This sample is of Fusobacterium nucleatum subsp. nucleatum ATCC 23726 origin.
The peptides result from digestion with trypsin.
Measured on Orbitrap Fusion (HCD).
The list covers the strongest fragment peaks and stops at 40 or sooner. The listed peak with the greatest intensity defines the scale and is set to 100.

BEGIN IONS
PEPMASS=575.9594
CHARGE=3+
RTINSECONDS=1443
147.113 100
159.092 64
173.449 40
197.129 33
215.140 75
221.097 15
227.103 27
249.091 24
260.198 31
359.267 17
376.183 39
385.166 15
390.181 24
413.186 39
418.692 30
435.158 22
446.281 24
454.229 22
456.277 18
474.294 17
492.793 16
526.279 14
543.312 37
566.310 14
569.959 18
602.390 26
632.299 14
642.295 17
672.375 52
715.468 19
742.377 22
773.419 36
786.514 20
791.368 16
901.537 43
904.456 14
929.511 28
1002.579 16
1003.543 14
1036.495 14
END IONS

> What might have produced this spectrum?
- ELC(cam)KEHGVTPEWIK (99%)

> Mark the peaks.
147.11 (y1); 260.20 (y2); 446.28 (y3); 672.38 (y5); 773.42 (y6); 929.51 (y8); 742.38 (y12 2+); 642.30 (b5-H2O); 390.18 (b6-H2O 2+); 418.69 (b7-H2O 2+); 1036.50 (b9-H2O); 632.30 (b11-NH3 2+); 215.14 (a2); 569.96 (precursor-H2O 3+); 227.10 (int. PE); 413.19 (int. PEW); 159.09 (imm(W))
Another precursor seems to contribute: M(ox)TDAIKDLVK, 2+, precursor 575.31. Ions: 249.09 (b2); 359.27 (y3); 435.16 (b4); 474.29 (y4); 602.39 (y5); 786.51 (y7); 791.37 (b7); 901.54 (y8)